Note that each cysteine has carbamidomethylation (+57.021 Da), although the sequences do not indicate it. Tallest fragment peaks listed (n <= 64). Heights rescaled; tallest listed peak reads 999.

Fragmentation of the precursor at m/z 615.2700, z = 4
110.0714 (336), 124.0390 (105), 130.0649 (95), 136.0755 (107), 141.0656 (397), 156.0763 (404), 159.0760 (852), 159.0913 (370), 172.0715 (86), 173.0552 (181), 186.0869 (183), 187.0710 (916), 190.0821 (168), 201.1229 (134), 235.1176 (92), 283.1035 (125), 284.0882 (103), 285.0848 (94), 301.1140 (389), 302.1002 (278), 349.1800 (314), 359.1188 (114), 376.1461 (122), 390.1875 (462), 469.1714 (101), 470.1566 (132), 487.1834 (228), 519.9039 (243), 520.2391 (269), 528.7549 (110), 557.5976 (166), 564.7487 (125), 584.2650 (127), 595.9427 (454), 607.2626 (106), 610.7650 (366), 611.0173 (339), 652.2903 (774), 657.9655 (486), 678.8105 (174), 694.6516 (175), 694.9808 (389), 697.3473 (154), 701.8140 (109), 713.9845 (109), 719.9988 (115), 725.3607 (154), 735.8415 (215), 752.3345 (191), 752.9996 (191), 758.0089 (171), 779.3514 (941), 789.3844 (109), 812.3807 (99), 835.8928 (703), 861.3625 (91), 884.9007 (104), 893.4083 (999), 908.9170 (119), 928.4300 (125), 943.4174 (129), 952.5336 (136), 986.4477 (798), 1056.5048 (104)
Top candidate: GEDGQWDLSNYHLMDLGHPHH
Match confidence: confident, 99%
Elemental formula: C107H148N32O34S | Error: -1.9 ppm | Matched intensity: 75% | Bond coverage: 16 of 20 | Source protein: C-Jun-amino-terminal kinase-interacting protein 3 (MAPK8IP3, Q9UPT6) | Measured neutral mass: 2457.051 Da | Order not shown by the fragments: G1-E2, Y11-H12, G17-H18, P19-H20
Fragment annotation:
* 110.07 = immonium H
* 136.08 = immonium Y
* 156.08 = y1
* 159.08 = a2
* 159.09 = immonium W
* 173.06 = DG internal
* 186.09 = GQ internal
* 187.07 = b2
* 201.12 = LS internal
* 235.12 = HP internal
* 284.09 = b3-18
* 301.11 = DGQ internal
* 302.10 = b3
* 349.18 = y6^2+
* 359.12 = b4
* 390.19 = y3
* 469.17 = b5-18
* 470.16 = b5-17
* 487.18 = b5
* 519.90 = y13^3+
* 520.24 = y13^3+ 13C
* 528.75 = y9^2+
* 557.60 = y14^3+
* 584.27 = y5
* 595.94 = y15^3+
* 610.77 = precursor-18^4+
* 611.02 = precursor-17^4+
* 657.97 = y16^3+
* 678.81 = y11^2+
* 697.35 = y6
* 735.84 = y12^2+
* 758.01 = y19^3+
* 779.35 = y13^2+
* 812.38 = y7
* 835.89 = y14^2+
* 884.90 = y15-17^2+
* 893.41 = y15^2+
* 943.42 = y8
* 986.45 = y16^2+
* 1056.50 = y9

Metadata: Sampled organism(s): Homo sapiens. These are HCD spectra.